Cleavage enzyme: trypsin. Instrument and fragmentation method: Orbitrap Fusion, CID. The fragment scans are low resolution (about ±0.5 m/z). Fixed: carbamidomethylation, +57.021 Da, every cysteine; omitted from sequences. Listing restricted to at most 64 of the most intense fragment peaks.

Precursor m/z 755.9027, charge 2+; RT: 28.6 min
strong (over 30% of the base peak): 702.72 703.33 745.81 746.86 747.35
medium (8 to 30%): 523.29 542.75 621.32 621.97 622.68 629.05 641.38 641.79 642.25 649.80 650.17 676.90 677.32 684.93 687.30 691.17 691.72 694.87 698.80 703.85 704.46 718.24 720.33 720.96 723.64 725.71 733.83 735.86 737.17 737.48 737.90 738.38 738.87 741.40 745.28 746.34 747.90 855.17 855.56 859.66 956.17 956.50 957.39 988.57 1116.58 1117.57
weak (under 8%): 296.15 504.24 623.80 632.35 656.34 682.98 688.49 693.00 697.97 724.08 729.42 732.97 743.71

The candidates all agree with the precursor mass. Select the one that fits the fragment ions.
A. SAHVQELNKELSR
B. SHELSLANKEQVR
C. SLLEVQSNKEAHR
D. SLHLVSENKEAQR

A fits best. Matched b and y ions stand at 9 for A, 3 for B, 2 for C and 2 for D.

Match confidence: 99%
Peak assignments:
296.15: b3
504.24: y4
523.29: b5
632.35: y5
676.90: y11^2
729.42: y6-NH3
747.35: prec-H2O^2
859.66: y7
988.57: y8
1116.58: y9